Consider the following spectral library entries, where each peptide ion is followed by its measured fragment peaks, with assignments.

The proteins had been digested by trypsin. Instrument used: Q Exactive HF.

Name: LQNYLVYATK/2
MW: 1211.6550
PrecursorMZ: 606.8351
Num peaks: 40
110.071 26
120.080 17
129.102 39 y1-H2O
130.086 24 y1-NH3
131.117 100
136.075 43 imm. Y
147.112 32 y1
159.091 23
175.118 38
192.068 85
208.095 23
224.040 24
225.122 39 b2-NH3
228.133 22
239.092 22
242.149 76 b2
248.160 34 y2
250.118 17 internal NY-CO
262.972 42
278.113 26 internal NY
299.170 16
305.991 25
310.939 17
312.967 50
319.196 37 y3
343.931 17
382.997 20
391.196 57 internal NYL
482.259 89 y4
490.265 22 internal NYLV
502.228 21 b4-NH3
581.328 45 y5
601.294 15
694.412 42 y6
783.321 16
802.439 36
857.474 25 y7
896.403 15
971.516 60 y8
1082.553 17 y9-NH3
Chance of being right: 99%

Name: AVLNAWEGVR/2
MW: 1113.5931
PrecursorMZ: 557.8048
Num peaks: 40
104.017 13
110.071 18
120.081 13
129.066 8
129.102 37
130.086 8
136.075 28
143.117 100 a2
147.112 12
158.092 11 y1-NH3
159.091 13 imm. W
171.112 69 b2
175.118 50 y1
183.112 12
199.180 10
201.123 8
206.081 12
209.908 27
210.025 13
224.039 21
228.133 27 internal LN
256.012 8
284.197 9 b3
299.172 10 internal LNA
300.156 9
331.207 30 y3
440.227 11
460.248 32 y4
533.303 15
646.325 61 y5
687.387 13
717.366 57 y6
733.412 18
814.381 14 y7-NH3
831.409 95 y7
927.458 13 y8-NH3
944.491 76 y8
1020.556 11
1037.618 8
1112.661 11
Chance of being right: 99%